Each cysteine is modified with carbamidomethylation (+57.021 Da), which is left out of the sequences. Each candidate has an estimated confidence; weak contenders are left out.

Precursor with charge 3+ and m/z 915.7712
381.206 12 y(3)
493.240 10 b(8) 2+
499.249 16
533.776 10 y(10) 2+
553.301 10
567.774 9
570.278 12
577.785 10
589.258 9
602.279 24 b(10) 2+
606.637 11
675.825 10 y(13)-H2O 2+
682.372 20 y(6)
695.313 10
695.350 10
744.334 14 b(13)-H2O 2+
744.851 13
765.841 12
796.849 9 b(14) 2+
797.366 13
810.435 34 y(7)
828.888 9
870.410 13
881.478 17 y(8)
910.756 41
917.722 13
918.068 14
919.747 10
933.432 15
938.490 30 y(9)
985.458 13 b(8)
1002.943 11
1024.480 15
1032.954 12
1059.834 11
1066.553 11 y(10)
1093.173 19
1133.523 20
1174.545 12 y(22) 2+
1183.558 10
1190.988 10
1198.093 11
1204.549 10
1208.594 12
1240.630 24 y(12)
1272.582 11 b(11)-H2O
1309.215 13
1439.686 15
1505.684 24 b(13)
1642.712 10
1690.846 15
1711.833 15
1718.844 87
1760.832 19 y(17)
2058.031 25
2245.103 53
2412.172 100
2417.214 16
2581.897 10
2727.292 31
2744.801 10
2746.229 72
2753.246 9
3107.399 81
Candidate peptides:
* LQREEEEAFASSQSSQGAQSLTFSK (90%)
Calculated monoisotopic mass: 2744.2889 Da | Precursor error: +1.0 ppm | Matched intensity: 24% | Cleavages seen: 11 of 24 | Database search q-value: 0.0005 | Organism: Mus musculus | Measured neutral mass: 2744.292 Da

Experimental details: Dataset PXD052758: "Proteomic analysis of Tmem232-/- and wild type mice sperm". Sample organism: Mus musculus. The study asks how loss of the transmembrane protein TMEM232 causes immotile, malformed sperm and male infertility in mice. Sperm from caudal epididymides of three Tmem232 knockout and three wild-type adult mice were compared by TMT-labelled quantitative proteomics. Conditions of this sample: material: sperm from caudal epididymis; time: 8 weeks old; multiplexed genotypes: Tmem232 knockout and wild type. Proteins were proteolysed with trypsin. What were the spectra measured on? timsTOF Pro. Charge deconvolution was applied to those fragments whose charge was readable.